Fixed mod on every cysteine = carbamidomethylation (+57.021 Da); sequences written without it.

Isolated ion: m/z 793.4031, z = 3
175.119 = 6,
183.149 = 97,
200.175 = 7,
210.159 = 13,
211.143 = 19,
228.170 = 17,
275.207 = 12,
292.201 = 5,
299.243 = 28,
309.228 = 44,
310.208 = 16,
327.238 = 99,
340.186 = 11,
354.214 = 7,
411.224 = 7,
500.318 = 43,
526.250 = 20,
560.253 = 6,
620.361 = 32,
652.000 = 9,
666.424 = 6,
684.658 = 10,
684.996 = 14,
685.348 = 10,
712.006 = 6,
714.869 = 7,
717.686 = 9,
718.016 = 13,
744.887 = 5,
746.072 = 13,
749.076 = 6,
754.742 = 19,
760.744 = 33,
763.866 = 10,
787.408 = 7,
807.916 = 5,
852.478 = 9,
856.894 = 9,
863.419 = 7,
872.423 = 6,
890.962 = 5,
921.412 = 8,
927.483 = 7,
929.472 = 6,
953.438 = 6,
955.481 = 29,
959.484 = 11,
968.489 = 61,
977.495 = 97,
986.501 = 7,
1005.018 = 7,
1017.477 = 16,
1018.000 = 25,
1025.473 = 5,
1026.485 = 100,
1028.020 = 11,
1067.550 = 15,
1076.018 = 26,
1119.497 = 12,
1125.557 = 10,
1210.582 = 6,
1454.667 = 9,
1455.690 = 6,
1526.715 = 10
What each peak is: 275.207: y2 +KK | 500.318: y4 +PQ | 1025.473: y8 | 1210.582: y10 +GK | 1526.715: y14 | 763.866: y14++ | 856.894: y16++ +AD | 921.412: y17++ +E | 1026.485: y19++ +PL | 684.658: y19+++ | 1076.018: y20++ +V | 717.686: y20+++ | 1125.557: y21++ +V | 228.170: b2 +KV | 327.238: b3 +V | 666.424: b6 +PLE | 852.478: b8 +AD | 927.483: y8-H3PO4 | 714.869: y14-H3PO4++ | 872.423: y17-H3PO4++ | 977.495: y19-H3PO4++ | 1017.477: y19-H2O++ | 210.159: b2-H2O | 211.143: b2-NH3 | 309.228: b3-H2O | 310.208: b3-NH3 | 890.962: b18-H3PO4++ | 200.175: a2 | 299.243: a3 | 760.744: p-H3PO4+++ | 340.186: internal-PLE | 354.214: internal-PQK | 411.224: internal-PLEA | 526.250: internal-PLEAD | 684.996: y19+++ iso1 | 718.016: y20+++ iso1
Top candidate: KVVPLEADGGTTGKEQTS[Phospho]PQKK
How sure: strong, 90%
Alternative assignments: KVVPLEADGGTTGKEQT[Phospho]SPQKK, very weak, 5%
The peaks do not settle the modification site.
Formula: C98H169N28O38P; Cleavages seen: 10 of 21; From protein: Protein ELYS (Ahctf1, Q8CJF7); Organism: Mus musculus; Measured neutral mass: 2377.187 Da

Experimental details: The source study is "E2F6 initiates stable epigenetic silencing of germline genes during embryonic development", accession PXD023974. Source organism: Mus musculus. The sample: strain: E14TG2a embryonic stem cells; material: nuclear extract; genotype: 3xHA-E2F6 expressing; treatment: anti-HA immunoprecipitation. The instrument in this experiment was Q Exactive Plus.